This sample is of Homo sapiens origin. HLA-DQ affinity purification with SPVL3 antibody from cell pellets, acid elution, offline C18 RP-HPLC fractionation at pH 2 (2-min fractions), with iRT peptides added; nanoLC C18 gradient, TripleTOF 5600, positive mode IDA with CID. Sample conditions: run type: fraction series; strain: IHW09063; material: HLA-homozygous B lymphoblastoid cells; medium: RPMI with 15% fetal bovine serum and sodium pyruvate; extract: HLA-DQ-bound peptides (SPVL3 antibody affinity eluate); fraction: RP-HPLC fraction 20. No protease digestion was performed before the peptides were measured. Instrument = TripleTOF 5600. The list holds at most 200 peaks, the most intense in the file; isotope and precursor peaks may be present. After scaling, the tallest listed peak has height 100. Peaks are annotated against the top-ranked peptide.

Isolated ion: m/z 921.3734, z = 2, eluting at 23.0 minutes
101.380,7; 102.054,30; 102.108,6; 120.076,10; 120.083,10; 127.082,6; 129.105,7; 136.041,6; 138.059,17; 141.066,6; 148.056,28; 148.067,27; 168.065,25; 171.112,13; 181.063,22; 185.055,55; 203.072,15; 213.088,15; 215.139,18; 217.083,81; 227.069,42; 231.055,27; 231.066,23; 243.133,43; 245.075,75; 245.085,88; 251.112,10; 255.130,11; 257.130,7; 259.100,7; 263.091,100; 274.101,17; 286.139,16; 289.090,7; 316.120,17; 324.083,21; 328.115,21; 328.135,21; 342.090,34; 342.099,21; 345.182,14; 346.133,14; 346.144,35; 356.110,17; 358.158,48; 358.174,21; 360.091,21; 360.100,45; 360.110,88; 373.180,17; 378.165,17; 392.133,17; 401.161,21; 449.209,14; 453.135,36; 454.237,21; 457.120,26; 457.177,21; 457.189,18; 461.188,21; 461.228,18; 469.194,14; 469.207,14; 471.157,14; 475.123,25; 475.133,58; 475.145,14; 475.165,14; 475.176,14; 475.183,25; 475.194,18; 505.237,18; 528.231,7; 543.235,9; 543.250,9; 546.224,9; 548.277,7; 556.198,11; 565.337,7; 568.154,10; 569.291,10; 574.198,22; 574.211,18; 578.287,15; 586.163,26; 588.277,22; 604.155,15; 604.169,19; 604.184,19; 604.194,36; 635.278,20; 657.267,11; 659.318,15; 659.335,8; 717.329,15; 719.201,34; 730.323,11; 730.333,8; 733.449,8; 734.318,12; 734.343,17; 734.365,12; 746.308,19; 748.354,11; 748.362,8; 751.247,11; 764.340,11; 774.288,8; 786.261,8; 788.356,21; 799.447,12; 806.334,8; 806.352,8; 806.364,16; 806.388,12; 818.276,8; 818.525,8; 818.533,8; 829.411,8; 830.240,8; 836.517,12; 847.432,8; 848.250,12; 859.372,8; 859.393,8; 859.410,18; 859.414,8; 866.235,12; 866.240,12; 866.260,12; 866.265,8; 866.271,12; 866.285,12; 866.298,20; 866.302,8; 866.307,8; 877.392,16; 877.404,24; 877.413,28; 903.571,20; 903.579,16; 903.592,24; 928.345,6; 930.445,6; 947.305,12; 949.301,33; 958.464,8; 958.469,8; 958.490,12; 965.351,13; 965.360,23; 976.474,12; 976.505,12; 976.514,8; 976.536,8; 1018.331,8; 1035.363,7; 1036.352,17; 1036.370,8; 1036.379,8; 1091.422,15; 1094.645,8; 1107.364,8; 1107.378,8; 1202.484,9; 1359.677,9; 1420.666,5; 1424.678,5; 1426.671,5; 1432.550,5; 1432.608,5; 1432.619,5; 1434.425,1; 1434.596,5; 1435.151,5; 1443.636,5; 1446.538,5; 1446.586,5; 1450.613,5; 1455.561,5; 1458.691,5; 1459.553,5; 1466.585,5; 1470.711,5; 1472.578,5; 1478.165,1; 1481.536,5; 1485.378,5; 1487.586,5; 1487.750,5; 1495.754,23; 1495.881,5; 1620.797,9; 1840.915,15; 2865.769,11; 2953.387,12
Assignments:
148.056 y1
263.091 y2
392.133 y3
751.247 y6
866.260 y7
965.351 y8
1036.352 y9
1107.378 y10
243.133 b2
358.158 b3
505.237 b4
806.364 b7
877.392 b8
976.474 b9
1450.613 b13
245.075 y2-H2O
604.169 y5-H2O
848.250 y7-H2O
947.305 y8-H2O
1018.331 y9-H2O
1466.585 y13-H2O
588.277 b5-H2O
717.329 b6-H2O
788.356 b7-H2O
859.410 b8-H2O
958.464 b9-H2O
1202.484 b11-H2O
1432.608 b13-H2O
215.139 a2
286.139 internal AVD
342.099 internal DED-H2O
360.110 internal DED
373.180 internal TEAA
378.165 internal FTE
449.209 internal FTEA
475.133 internal DEDD
102.054 imm E
120.083 imm F
Leading candidate: LEDFTEAAVDEDDEDE
P(correct): 99%
Formula: C75H108N16O38 | Calculated monoisotopic mass: 1840.7010 Da | Bond coverage: 11 of 15 | From protein: Amyloid beta precursor like protein 2 (APLP2, Q06481) | Protein's organism: Homo sapiens | Measured neutral mass: 1840.732 Da | Order not shown by the fragments: L1-E2, T5-E6, E11-D13